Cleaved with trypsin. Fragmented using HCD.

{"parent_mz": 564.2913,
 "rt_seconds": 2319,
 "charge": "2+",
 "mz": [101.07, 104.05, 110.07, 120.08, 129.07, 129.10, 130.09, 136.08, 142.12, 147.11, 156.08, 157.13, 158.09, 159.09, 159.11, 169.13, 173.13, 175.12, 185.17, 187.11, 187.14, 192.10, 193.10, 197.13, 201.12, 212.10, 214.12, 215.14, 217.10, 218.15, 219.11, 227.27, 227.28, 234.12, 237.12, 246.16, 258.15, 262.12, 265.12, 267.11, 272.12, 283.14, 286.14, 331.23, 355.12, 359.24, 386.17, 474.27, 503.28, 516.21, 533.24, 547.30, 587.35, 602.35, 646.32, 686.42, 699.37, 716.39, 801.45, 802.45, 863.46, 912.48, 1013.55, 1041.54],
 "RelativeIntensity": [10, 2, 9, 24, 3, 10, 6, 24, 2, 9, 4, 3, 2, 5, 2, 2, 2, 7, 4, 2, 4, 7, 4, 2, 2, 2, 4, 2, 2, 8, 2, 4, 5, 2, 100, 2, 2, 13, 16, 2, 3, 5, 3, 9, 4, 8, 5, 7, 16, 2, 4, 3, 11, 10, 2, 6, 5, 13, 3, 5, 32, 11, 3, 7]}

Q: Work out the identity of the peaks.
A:
  120.08 immonium F
  129.10 y1-H2O
  130.09 y1-NH3
  136.08 immonium Y
  147.11 y1
  201.12 y2-NH3
  214.12 NV internal
  218.15 y2
  234.12 FN-CO internal
  237.12 a2
  262.12 FN internal
  265.12 b2
  272.12 VGD internal
  286.14 GDI internal
  331.23 y3
  386.17 NVGD internal
  503.28 y5
  602.35 y6
  699.37 y7-NH3
  716.39 y7
  863.46 y8

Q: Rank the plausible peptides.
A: TYFNVGDIAK
Posterior probability: 99%

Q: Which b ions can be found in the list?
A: b2.

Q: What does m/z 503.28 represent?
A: Assignment for m/z 503.28: y5, i.e. the last 5 residues (GDIAK), charge 1+.